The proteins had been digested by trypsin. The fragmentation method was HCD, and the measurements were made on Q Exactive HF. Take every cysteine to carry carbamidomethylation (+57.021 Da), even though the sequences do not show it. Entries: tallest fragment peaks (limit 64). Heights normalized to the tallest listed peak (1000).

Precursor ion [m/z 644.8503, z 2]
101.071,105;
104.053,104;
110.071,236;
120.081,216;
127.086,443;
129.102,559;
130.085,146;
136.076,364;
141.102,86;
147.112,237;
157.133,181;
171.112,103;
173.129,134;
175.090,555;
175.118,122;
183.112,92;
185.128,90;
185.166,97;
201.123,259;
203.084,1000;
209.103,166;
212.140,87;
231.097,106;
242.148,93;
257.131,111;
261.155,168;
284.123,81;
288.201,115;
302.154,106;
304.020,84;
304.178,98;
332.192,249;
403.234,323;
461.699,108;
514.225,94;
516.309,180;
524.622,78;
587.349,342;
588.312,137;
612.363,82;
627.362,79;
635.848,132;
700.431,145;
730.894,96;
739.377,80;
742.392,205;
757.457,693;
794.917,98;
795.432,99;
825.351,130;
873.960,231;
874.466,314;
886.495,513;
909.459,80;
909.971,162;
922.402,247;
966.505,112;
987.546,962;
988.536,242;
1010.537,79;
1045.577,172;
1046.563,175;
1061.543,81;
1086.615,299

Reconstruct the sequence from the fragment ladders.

The uncharged mass of the precursor at m/z 644.8503 (2+) is 1287.686 Da.

From the C-terminus, the y series, with water plus one proton (19.018) as its origin:
y1 147.112: +128.094 = K
y(n) 261.155: +114.043 = tentatively N, or G + G
y(n) 332.192: +71.037 = A
y(n) 403.234: +71.042 = A
y(n) 516.309: +113.075 = L/I
y(n) 587.349: +71.040 = A
y(n) 700.431: +113.082 = L/I
y(n) 757.457: +57.026 = G
y(n) 886.495: +129.038 = E
y(n) 987.546: +101.051 = T
y(n) 1086.615: +99.069 = V
Last y ion to whole peptide (MH+): 202.08 = a gap that could be A + M, or D + S, or T + T

b ladder, read from the N-terminal end, beginning with a proton (1.007):
b2 203.084: +202.077 = a gap that could be A + M, or D + S, or T + T
b3 302.154: +99.070 = V

Sequence with mass gaps: {202.077}VTEGLALAA{114.043}K. L = Leu or Ile.

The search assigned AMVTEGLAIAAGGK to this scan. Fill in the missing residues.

- AM: calculated 202.078, observed 202.077
- GG: calculated 114.043, observed 114.043
Total: 1287.686 Da calculated, 1287.686 Da from the precursor.

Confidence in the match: 99%
What each peak is: y1 = 147.112 | y3 = 261.155 | y4 = 332.192 | y5 = 403.234 | y6 = 516.309 | y7 = 587.349 | y8 = 700.431 | y9 = 757.457 | y10 = 886.495 | y11 = 987.546 | y12 = 1086.615 | b2 = 203.084 | b3 = 302.154 | y1-H2O = 129.102 | y1-NH3 = 130.085 | b5-H2O = 514.225 | b11-H2O = 1010.537 | a2 = 175.090 | p-H2O^2 = 635.848 | int. LA-CO = 157.133 | int. GL = 171.112 | int. VT-CO = 173.129 | int. VT-H2O = 183.112 | int. LA = 185.128 | int. VT = 201.123 | int. TE = 231.097 | int. GLA = 242.148 | Imm-M = 104.053